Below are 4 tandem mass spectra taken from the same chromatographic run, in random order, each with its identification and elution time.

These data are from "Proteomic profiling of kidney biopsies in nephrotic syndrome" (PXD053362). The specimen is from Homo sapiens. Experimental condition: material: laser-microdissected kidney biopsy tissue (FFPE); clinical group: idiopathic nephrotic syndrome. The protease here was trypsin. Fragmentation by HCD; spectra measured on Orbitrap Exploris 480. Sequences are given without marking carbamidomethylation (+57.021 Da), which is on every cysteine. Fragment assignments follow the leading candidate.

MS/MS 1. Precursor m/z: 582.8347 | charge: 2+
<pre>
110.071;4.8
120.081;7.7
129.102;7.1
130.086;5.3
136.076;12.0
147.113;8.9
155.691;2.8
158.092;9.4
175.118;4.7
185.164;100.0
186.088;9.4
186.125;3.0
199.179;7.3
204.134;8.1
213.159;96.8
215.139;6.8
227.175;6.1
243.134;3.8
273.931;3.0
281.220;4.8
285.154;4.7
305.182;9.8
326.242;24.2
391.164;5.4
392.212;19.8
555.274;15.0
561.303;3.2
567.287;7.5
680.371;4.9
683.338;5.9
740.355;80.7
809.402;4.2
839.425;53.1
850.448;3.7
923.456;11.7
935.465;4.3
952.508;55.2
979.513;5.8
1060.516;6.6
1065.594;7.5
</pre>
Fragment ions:
y_1-H2O: 129.102
y_1-NH3: 130.086
Y immonium: 136.076
y_1: 147.113
internal GQ-CO: 158.092
a_2: 185.164
internal GQ: 186.088
y_2-H2O: 186.125
internal LL-CO: 199.179
y_2: 204.134
b_2: 213.159
internal LL: 227.175
internal VGQ: 285.154
y_3: 305.182
b_3: 326.242
y_4: 392.212
y_5: 555.274
y_6: 683.338
y_7: 740.355
y_8: 839.425
y_9: 952.508
y_10: 1065.594
Best match: VLLVGQYSTGK
Estimated confidence: 99%
Retention time: 47.3 min

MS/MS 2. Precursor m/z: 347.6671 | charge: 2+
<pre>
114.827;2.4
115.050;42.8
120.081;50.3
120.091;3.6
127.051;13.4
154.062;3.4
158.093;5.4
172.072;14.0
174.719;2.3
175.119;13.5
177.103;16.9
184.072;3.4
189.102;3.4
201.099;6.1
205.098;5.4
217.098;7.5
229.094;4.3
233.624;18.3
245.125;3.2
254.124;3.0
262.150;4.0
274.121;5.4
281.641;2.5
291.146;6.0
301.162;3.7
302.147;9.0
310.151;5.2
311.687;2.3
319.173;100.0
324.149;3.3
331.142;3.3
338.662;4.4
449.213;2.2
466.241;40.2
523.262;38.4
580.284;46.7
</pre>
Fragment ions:
b_2: 115.050
F immonium: 120.081
b_3-H2O: 154.062
y_1-NH3: 158.093
b_3: 172.072
y_1: 175.119
internal GF-CO: 177.103
a_4: 201.099
internal GF: 205.098
b_4: 229.094
y_4++: 233.624
y_2-NH3: 245.125
y_2: 262.150
y_6-H2O++: 281.641
y_3-H2O: 301.162
y_3-NH3: 302.147
y_7-H2O++: 310.151
y_3: 319.173
parent-H2O++: 338.662
y_4-NH3: 449.213
y_4: 466.241
y_5: 523.262
y_6: 580.284
Best match: GGGGFGSR
Estimated confidence: 99%
Retention time: 29.6 min

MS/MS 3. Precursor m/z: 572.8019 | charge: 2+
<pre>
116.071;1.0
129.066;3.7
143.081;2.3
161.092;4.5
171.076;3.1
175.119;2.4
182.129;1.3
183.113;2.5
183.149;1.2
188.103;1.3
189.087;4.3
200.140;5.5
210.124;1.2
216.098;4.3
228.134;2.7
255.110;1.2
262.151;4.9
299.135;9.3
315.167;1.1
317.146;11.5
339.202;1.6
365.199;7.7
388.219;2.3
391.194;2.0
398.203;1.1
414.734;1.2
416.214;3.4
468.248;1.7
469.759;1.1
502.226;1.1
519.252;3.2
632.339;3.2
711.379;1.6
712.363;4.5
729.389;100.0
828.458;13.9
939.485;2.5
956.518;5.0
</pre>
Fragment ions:
a_2: 161.092
b_2-H2O: 171.076
y_1: 175.119
internal SQ-CO: 188.103
b_2: 189.087
internal QV-CO: 200.140
internal SQ: 216.098
internal QV: 228.134
y_2: 262.151
b_3-H2O: 299.135
internal SQV: 315.167
b_3: 317.146
internal PLQ: 339.202
y_6++: 365.199
a_4: 388.219
y_3: 391.194
b_4-H2O: 398.203
y_7++: 414.734
b_4: 416.214
internal PLQE: 468.248
y_8-H2O++: 469.759
y_4-NH3: 502.226
y_4: 519.252
y_5: 632.339
y_6-H2O: 711.379
y_6-NH3: 712.363
y_6: 729.389
y_7: 828.458
y_8-NH3: 939.485
y_8: 956.518
Best match: TSQVPLQESR
Estimated confidence: 99%
Retention time: 29.7 min

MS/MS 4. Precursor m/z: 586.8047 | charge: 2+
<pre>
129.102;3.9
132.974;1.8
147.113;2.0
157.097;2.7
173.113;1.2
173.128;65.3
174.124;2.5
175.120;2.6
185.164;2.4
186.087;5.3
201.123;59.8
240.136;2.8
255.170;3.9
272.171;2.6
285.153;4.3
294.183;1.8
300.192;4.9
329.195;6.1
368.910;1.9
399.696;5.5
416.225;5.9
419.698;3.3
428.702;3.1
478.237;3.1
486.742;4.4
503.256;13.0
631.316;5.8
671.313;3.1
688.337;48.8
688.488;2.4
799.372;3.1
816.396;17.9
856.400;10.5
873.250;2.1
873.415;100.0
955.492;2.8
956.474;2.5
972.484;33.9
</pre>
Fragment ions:
internal VG-CO: 129.102
internal VG: 157.097
a_2: 173.128
y_1: 175.120
internal GQ: 186.087
b_2: 201.123
y_2: 272.171
b_3: 300.192
y_3: 329.195
y_8-H2O++: 399.696
y_4: 416.225
y_9-NH3++: 428.702
y_10-NH3++: 478.237
y_10++: 486.742
y_5: 503.256
y_6: 631.316
y_7-NH3: 671.313
y_7: 688.337
y_8-NH3: 799.372
y_8: 816.396
y_9-NH3: 856.400
y_9: 873.415
y_10: 972.484
Best match: SLVGQGQSSGPR
Estimated confidence: 99%
Retention time: 27.1 min